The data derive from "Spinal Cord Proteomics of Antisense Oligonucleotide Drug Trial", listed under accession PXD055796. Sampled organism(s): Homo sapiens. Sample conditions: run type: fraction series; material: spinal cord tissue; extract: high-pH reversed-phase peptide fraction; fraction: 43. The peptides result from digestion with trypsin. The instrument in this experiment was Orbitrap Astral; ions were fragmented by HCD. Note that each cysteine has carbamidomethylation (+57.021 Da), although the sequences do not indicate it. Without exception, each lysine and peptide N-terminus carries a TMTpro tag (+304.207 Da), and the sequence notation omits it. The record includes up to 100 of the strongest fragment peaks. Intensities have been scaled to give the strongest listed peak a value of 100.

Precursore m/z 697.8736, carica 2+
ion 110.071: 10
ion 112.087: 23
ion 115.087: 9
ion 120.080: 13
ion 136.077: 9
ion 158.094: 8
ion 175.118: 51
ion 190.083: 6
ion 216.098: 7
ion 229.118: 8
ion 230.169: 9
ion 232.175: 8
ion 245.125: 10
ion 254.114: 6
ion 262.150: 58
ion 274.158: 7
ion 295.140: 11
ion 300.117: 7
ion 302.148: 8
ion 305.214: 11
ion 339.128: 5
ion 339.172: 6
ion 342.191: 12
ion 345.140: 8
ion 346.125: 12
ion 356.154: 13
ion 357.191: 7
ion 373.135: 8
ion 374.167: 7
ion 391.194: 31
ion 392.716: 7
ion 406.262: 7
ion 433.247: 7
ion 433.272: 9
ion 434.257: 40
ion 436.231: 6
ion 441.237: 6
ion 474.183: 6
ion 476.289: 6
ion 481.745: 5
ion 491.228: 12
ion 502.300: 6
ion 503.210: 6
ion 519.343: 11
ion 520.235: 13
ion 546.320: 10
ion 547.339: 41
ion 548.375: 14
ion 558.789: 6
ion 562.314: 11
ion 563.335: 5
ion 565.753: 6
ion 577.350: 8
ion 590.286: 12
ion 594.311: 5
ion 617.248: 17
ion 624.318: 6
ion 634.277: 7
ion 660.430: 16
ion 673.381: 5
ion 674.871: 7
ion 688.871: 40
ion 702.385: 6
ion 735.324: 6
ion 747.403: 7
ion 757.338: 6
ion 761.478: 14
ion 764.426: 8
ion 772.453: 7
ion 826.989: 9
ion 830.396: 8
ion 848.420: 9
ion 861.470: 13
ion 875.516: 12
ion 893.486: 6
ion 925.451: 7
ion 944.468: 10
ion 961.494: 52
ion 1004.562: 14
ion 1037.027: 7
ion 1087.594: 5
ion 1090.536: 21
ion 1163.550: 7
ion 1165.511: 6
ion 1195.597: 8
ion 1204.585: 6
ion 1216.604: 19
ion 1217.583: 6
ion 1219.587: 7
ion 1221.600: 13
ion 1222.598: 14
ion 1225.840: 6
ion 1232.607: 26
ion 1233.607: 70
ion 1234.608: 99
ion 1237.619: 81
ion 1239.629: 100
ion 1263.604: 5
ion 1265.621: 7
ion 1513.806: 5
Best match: EILTNEESR
Posterior probability: 99%
Modified residues: only the fixed ones
Chemical formula: C52[13C]7H100N14[15N]2O22
Precursor error: -3.4 ppm
Share of listed intensity explained: 38%
Bonds covered: 8 of 8
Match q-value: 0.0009
Protein: DnaJ homolog subfamily C member 12 (DNAJC12, Q9UKB3)
Protein positions: 64-72
Taxon: Homo sapiens
Order taken from the database: none
Assignments: 112.09: imm. R-NH3, 158.09: y1-NH3, 175.12: y1, 245.13: y2-NH3, 262.15: y2, 305.21: intact tag, 345.14: internal-TNE, 346.13: internal-EES, 373.14: internal-NEE, 374.17: y3-NH3, 391.19: y3, 406.26: a1, 434.26: b1, 474.18: internal-TNEE, 503.21: y4-NH3, 519.34: a2, 520.24: y4, 547.34: b2, 617.25: y5-NH3, 634.28: y5, 660.43: b3, 688.87: parent-H2O++, 735.32: y6, 761.48: b4, 830.40: y7-H2O, 848.42: y7, 875.52: b5, 944.47: y8-NH3, 961.49: y8, 1004.56: b6